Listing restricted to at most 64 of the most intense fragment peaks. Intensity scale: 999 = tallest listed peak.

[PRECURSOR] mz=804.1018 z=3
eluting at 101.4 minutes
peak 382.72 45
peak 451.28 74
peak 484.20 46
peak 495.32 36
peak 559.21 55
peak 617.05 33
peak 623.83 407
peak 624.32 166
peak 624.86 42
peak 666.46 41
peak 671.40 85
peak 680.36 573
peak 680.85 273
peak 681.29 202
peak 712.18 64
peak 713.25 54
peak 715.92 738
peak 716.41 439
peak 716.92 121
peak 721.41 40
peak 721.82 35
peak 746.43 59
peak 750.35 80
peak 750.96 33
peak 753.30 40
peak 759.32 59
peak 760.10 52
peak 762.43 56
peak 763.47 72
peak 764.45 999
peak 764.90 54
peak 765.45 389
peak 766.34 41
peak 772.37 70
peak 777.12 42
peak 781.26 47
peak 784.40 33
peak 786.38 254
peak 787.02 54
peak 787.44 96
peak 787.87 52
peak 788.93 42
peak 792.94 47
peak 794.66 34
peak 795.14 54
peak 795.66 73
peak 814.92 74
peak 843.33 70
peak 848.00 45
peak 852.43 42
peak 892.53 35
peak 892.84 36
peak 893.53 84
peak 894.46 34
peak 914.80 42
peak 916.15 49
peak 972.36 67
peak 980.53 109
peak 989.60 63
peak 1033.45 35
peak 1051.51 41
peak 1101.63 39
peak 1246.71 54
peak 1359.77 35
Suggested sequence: (+304.21)-AIEEELQEIASEPTDK(+304.21)
Confidence: probable
Competing matches: nothing close
Modified residues: a TMTpro tag on the N-terminus and a TMTpro tag on K16
Formula: C92[13C]14H174N20[15N]4O38
Mass error: +2.6 ppm
Intensity explained: 47%
Bond coverage: 7 of 15
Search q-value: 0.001
Neutral mass: 2409.284 Da
Residues whose order the peaks leave open: A1-L6, Q7-E8, P13-D15
Peaks accounted for:
peak 382.72 45 y4^2
peak 451.28 74 y1
peak 484.20 46 none
peak 495.32 36 none
peak 559.21 55 none
peak 617.05 33 none
peak 623.83 407 b8^2
peak 624.32 166 none
peak 624.86 42 none
peak 666.46 41 none
peak 671.40 85 b9-18^2
peak 680.36 573 b9^2
peak 680.85 273 none
peak 681.29 202 none
peak 712.18 64 none
peak 713.25 54 none
peak 715.92 738 b10^2
peak 716.41 439 none
peak 716.92 121 none
peak 721.41 40 none
peak 721.82 35 none
peak 746.43 59 y4-18
peak 750.35 80 b11-18^2
peak 750.96 33 none
peak 753.30 40 none
peak 759.32 59 none
peak 760.10 52 none
peak 762.43 56 none
peak 763.47 72 none
peak 764.45 999 y4
peak 764.90 54 none
peak 765.45 389 none
peak 766.34 41 none
peak 772.37 70 none
peak 777.12 42 none
peak 781.26 47 none
peak 784.40 33 none
peak 786.38 254 none
peak 787.02 54 none
peak 787.44 96 none
peak 787.87 52 none
peak 788.93 42 none
peak 792.94 47 none
peak 794.66 34 none
peak 795.14 54 none
peak 795.66 73 none
peak 814.92 74 none
peak 843.33 70 none
peak 848.00 45 none
peak 852.43 42 none
peak 892.53 35 none
peak 892.84 36 none
peak 893.53 84 y5
peak 894.46 34 y5 M+1
peak 914.80 42 none
peak 916.15 49 none
peak 972.36 67 none
peak 980.53 109 y6
peak 989.60 63 b6
peak 1033.45 35 none
peak 1051.51 41 y7
peak 1101.63 39 none
peak 1246.71 54 b8
peak 1359.77 35 b9

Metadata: The material is from Macaca mulatta. Sample conditions: run type: fraction series; material: seminal fluid; mixed conditions: pre-THC, moderate THC, heavy THC and post-discontinuation samples plus pooled reference. The proteins underwent trypsin digestion. Source instrument: Orbitrap Fusion. Low-resolution MS/MS; allow 0.5 m/z on fragment masses.